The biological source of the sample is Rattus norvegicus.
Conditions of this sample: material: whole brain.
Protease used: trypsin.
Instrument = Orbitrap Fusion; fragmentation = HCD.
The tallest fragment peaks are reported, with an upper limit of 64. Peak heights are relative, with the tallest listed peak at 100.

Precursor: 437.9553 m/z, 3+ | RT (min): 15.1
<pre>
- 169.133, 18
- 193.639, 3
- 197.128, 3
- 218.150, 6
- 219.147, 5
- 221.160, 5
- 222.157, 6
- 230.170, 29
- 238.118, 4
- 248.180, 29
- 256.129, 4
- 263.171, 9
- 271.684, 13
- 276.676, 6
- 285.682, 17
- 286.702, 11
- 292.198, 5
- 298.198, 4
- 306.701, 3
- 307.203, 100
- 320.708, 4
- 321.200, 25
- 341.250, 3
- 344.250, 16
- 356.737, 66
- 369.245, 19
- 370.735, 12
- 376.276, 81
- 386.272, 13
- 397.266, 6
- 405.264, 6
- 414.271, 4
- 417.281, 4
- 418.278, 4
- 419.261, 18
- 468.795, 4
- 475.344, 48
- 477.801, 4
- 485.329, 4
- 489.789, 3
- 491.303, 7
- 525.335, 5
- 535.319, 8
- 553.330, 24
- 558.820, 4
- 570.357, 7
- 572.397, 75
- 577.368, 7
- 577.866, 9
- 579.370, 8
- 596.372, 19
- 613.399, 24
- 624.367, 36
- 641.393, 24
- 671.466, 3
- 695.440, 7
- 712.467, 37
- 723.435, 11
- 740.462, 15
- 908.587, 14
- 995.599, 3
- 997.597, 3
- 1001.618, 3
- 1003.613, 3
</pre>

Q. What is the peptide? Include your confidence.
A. (+229.16)-RPSAVPVK(+229.16) (prob. 0.99)

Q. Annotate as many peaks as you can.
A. internal-VP-CO (169.133); b1^2 (193.639); internal-VP (197.128); intact tag (230.170); internal-PSA-H2O (238.118); internal-PSA (256.129); b3-H2O^2 (276.676); b3^2 (285.682); y3^2 (286.702); b4^2 (321.200); b5^2 (370.735); y1 (376.276); b1 (386.272); b6^2 (419.261); b7^2 (468.795); y2 (475.344); b3-NH3 (553.330); b3 (570.357); y3 (572.397); a4 (613.399); b4-NH3 (624.367); b4 (641.393); y4 (671.466); a5 (712.467); b5-NH3 (723.435); b5 (740.462)

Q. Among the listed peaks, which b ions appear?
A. b1, b3, b4, b5, b6 and b7.

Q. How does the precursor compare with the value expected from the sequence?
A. The m/z calculates to 437.9553, so the error is +0.1 ppm.

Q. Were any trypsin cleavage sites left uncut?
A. No missed cleavages.